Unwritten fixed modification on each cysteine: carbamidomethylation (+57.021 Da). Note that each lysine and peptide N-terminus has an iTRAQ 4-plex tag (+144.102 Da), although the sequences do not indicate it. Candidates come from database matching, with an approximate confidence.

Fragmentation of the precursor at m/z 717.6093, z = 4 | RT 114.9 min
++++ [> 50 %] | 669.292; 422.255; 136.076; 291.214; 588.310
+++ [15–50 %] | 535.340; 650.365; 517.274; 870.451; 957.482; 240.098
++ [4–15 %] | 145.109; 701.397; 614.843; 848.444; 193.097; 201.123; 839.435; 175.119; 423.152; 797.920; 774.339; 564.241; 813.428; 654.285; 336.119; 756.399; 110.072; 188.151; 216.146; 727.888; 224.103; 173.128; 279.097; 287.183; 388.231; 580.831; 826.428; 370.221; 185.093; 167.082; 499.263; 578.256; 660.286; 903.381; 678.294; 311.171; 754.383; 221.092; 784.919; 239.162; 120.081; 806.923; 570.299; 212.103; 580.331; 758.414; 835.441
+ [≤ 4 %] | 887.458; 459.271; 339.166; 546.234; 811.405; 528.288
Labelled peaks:
y1 +K 291.214
y2 +M 422.255
y3 +I 535.340
y4 +D 650.365
y5 +Y 813.428
y6 +G 870.451
y7 +S 957.482
b1 +A 216.146
b2 +A 287.183
b3 +T 388.231
b4 +E 517.274
b5 +A 588.310
b6 +L 701.397
b7 +G 758.414
b8 +E 887.458
b9++ +K 580.331
b3-H2O 370.221
b4-H2O 499.263
b5-H2O 570.299
b10-H3PO4++ 614.843
b12-H3PO4++ 727.888
b13-H3PO4++ 756.399
b14-H3PO4++ 806.923
a1 188.151
internal TV-CO 173.128
internal GY-CO 193.097
internal TV 201.123
internal GY 221.092
internal YD 279.097
internal GYD 336.119
internal SGYD 423.152
internal GEK 459.271
Y immonium 136.076
cleaved tag 145.109
b9++ iso1 580.831
Call: AATEALGEKS[+79.9663]PEGTTVSGYDIMK
Match probability: 99%
Other contenders: nothing close
Bonds covered: 16 of 22
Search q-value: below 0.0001
Species: Mus musculus
Observed mass: 2866.408 Da
Order not fixed by the main ion series: S10-V16

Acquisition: Origin (species): Mus musculus. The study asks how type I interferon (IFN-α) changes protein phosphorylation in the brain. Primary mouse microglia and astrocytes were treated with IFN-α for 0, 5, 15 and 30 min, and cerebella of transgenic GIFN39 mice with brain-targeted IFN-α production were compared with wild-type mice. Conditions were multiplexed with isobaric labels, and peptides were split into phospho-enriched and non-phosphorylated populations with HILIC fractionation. Sample conditions: material: primary astrocytes; extract: singly phosphorylated peptides; fraction: 2. Protease used: trypsin. Instrument: Q Exactive.